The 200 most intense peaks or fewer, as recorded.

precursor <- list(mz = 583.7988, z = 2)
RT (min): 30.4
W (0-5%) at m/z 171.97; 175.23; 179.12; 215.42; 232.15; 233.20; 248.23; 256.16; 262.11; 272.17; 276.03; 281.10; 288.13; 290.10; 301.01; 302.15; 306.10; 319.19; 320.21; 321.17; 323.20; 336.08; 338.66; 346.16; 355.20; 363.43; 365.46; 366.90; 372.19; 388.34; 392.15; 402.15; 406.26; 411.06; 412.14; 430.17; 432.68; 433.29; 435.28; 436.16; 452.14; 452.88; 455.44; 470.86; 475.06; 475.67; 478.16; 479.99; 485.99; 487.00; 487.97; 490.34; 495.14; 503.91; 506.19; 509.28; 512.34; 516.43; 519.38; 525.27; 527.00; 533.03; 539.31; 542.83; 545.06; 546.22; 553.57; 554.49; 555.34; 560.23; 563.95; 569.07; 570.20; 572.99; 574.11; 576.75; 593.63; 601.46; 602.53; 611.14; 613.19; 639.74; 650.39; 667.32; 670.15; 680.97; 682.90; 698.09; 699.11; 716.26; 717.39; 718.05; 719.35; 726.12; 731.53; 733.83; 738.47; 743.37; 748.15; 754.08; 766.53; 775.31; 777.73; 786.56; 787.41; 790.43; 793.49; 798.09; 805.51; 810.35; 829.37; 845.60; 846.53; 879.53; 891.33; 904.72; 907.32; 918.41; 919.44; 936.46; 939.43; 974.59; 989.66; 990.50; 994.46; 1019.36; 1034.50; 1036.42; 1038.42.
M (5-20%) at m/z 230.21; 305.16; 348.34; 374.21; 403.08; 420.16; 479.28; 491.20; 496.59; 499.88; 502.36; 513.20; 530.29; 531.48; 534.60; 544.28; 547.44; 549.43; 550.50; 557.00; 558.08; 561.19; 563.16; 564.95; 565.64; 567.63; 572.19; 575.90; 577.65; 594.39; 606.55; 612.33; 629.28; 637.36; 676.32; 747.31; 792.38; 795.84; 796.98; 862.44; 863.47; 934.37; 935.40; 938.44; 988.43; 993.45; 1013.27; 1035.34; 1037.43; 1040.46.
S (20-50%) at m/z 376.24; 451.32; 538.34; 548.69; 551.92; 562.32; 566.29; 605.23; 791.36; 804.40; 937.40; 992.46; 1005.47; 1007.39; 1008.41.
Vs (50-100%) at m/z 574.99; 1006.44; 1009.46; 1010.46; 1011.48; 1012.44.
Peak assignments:
232.15 → y2
348.34 → a1
376.24 → b1
420.16 → y4
433.29 → b2
491.20 → y5
544.28 → b3-H2O
562.32 → b3
563.16 → b3+i
574.99 → prec-H2O^2
605.23 → y6
676.32 → b4
747.31 → b5
748.15 → b5+i
787.41 → b6-NH3
791.36 → y8
792.38 → y8+i
804.40 → b6
805.51 → b6+i
918.41 → b7-NH3
935.40 → b7
936.46 → b7+i
992.46 → b8
993.45 → b8+i
Peptide: [+304.2071]-AGENAGMGR [99%]
Molecular formula: C40[13C]7H80N14[15N]2O16S
Error: -0.3 ppm
Share of listed intensity explained: 23%
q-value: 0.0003
Source protein: EMILIN-2 (EMILIN2, Q9BXX0)
Location: 634-642
Taxon: Homo sapiens
Neutral mass: 1165.583 Da
Order taken from the database: none

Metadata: The sample was prepared from Homo sapiens. Recorded for this sample: strain: HEK293; material: streptavidin pulldown of cell lysate; extract: biotinylated proteins (BASU proximity labelling, streptavidin enrichment); mixed conditions: ZIKV sfRNA-BoxB or control RNA motif, Zika virus or mock infection. Protease: trypsin. For these measurements the instrument was Q Exactive HF and fragmentation was done by CID. Fragment m/z values are accurate only to about 0.5.